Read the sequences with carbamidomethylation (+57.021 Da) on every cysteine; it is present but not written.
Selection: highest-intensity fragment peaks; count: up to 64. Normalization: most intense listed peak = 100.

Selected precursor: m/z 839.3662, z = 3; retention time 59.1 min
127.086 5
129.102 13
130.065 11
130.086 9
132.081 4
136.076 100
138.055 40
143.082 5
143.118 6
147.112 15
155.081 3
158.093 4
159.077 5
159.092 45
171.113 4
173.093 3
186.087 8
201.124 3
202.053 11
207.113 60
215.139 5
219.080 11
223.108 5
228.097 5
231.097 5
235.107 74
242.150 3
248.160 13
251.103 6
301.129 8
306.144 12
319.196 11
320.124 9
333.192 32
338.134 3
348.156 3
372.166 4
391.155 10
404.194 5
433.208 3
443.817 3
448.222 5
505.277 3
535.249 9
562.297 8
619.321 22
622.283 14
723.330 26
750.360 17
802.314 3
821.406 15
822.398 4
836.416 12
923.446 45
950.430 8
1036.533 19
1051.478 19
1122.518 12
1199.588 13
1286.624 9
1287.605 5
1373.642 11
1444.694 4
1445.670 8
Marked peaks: 129.102 is y1-H2O, 130.086 is y1-NH3, 147.112 is y1, 155.081 is b2-CH4SO, 159.092 is immonium W, 219.080 is b2, 248.160 is y2, 301.129 is internal-GGW, 319.196 is y3, 320.124 is b3, 372.166 is internal-WNA, 505.277 is y4, 562.297 is y5, 619.321 is y6, 750.360 is y7, 821.406 is y8, 950.430 is y9, 1051.478 is y10, 1122.518 is y11
Sequences that fit: {"AM[+15.9949]TGTDGSTWNANAATEAMGGWATK": "99%"}
Modifications: oxidation on M2
Formula: C104H158N30O39S2
Precursor mass error: +0.9 ppm
Bond coverage: 13 of 24
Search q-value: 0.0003
Measured neutral mass: 2515.077 Da
Stretches of unproven order: A1-M2, G4-A14

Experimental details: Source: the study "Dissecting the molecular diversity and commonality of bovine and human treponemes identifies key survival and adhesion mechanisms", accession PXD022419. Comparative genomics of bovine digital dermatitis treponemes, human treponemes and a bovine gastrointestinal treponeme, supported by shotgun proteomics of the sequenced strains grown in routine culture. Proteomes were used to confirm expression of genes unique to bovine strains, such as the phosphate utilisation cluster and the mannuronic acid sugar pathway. The proteins had been digested by trypsin. Instrument used: Q Exactive.